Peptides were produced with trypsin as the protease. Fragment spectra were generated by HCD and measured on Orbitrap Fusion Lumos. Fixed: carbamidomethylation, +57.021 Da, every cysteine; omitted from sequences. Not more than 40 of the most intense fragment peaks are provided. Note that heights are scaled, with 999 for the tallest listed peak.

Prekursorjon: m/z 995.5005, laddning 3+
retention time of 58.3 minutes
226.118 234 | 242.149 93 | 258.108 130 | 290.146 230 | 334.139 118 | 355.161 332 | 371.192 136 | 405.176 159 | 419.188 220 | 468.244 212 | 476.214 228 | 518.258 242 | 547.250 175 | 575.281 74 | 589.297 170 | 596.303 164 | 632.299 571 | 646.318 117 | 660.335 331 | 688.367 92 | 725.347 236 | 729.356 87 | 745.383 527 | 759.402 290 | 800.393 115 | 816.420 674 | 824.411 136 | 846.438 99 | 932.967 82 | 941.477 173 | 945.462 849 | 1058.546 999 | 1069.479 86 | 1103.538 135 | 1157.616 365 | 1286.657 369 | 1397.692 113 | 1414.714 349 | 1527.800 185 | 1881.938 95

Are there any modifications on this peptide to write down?
No, none.

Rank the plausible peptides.
LADFAAAVSAGEPQELQEVLEALNVEDR 98%

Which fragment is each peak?
mz,ion
226.12,internal PQ
242.15,internal LQ
258.11,internal QE
290.15,y2
334.14,internal ADF
355.16,internal EPQ
371.19,internal QEL
405.18,internal ADFA
419.19,y3
468.24,internal PQEL
518.26,b5
589.30,b6
596.30,internal PQELQ
632.30,y5
660.34,b7
725.35,internal PQELQE
745.38,y6
759.40,b8
816.42,y7
846.44,b9
932.97,y16-17^2
941.48,y16^2
945.46,y8
1058.55,y9
1103.54,b12
1157.62,y10
1286.66,y11
1397.69,y12-17
1414.71,y12
1527.80,y13
1881.94,y16

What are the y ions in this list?
y2, y3, y5, y6, y7, y8, y9, y10, y11, y12, y13 and y16.